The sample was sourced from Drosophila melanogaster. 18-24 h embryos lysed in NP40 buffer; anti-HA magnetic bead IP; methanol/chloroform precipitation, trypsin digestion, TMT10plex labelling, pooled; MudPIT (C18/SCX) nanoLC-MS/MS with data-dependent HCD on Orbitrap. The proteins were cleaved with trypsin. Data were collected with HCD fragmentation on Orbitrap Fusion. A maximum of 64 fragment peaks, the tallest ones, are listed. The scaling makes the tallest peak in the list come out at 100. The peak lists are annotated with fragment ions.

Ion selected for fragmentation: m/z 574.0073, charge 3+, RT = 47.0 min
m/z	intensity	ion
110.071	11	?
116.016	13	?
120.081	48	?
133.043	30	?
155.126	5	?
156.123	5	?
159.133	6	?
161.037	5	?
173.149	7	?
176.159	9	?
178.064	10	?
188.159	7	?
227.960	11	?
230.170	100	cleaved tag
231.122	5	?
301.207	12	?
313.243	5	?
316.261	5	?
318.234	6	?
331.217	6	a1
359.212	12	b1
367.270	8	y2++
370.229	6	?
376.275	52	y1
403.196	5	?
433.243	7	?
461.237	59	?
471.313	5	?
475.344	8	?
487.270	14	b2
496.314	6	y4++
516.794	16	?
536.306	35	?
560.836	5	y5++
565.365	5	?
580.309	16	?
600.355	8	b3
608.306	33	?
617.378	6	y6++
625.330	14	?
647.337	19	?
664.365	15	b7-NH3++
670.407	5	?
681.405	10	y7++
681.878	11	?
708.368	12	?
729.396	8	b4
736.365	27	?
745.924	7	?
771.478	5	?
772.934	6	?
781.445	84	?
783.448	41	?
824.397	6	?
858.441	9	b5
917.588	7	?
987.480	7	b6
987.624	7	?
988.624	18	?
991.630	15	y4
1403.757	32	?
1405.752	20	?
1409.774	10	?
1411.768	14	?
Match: [TMT6plex]-EQLEEEK[TMT6plex]K[TMT6plex] 99%
Elemental formula: C67[13C]12H133N14[15N]3O24
Monoisotopic mass: 1719.0023 Da
Precursor error: -1.3 ppm
Intensity explained: 28%
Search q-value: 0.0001
Order not fixed by the main ion series: none